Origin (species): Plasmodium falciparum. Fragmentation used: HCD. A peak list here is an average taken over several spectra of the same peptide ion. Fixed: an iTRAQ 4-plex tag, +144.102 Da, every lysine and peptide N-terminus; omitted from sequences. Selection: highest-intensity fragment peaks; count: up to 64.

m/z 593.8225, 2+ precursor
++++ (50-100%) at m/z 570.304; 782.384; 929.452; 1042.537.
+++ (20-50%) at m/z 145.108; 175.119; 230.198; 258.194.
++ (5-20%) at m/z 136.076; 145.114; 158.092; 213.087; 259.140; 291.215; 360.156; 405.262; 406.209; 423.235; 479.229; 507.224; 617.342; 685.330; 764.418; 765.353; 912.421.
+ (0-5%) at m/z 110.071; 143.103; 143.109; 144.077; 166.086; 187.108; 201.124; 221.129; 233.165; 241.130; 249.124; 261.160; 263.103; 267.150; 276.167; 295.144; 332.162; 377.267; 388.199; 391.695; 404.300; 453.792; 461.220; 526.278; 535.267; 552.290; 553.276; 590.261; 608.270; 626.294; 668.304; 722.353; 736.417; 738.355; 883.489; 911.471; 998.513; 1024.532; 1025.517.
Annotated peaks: 175.119: y(1) +R, 276.167: y(2) +T, 423.235: y(3) +F, 570.304: y(4) +F, 685.330: y(5) +D, 782.384: y(6) +P, 391.695: y(6)++, 929.452: y(7) +F, 258.194: b(1) +L, 405.262: b(2) +F, 617.342: b(4) +PD, 764.418: b(5) +F, 911.471: b(6) +F, 158.092: y(1)-NH3, 259.140: y(2)-NH3, 406.209: y(3)-NH3, 552.290: y(4)-H2O, 553.276: y(4)-NH3, 668.304: y(5)-NH3, 765.353: y(6)-NH3, 912.421: y(7)-NH3, 230.198: a(1), 377.267: a(2), 736.417: a(5), 883.489: a(6), 213.087: int PD, 221.129: int FT-CO, 249.124: int FT, 263.103: int DF, 267.150: int FF-CO, 295.144: int FF, 360.156: int FPD, 507.224: int FPDF, 608.270: int PDFFT, 145.108: tag ion
Call: LFPDFFTR (high, 99%)
PTMs: only the fixed ones
Chemical formula: C56[13C]3H83N12[15N]O13
Theoretical neutral mass: 1185.6304 Da
Matched intensity: 80%
Order taken from the database: none